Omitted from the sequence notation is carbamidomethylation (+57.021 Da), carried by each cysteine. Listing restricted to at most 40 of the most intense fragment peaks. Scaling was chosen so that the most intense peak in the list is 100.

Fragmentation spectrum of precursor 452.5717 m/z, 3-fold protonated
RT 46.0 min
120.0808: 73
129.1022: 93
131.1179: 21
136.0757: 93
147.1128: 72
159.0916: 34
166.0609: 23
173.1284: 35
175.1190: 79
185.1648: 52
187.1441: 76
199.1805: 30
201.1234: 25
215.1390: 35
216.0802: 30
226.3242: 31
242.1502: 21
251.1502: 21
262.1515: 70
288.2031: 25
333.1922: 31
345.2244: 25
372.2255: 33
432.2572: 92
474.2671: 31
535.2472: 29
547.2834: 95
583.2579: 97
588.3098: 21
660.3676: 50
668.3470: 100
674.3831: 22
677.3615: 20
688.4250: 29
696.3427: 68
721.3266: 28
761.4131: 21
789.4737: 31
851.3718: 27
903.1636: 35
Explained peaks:
mz,ion
175.1190,y1
288.2031,y2
Ranking: {"VSAMLDHSNLIR": "about even, 60%"}
Neutral mass: 1354.693 Da

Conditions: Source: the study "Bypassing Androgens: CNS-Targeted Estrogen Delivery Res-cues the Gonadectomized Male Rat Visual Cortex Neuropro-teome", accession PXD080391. Species of origin: Rattus norvegicus. Visual cortex homogenized in 8 M urea, reduced, alkylated, trypsin digested, C18 cleanup; nanoLC on PepMap Neo C18 with Orbitrap Exploris 480, positive mode, DDA (90 min gradient) and DIA (60 min, variable 8 m/z windows). Enzymatic digestion was performed using trypsin. The peptides were measured on Orbitrap Exploris 480.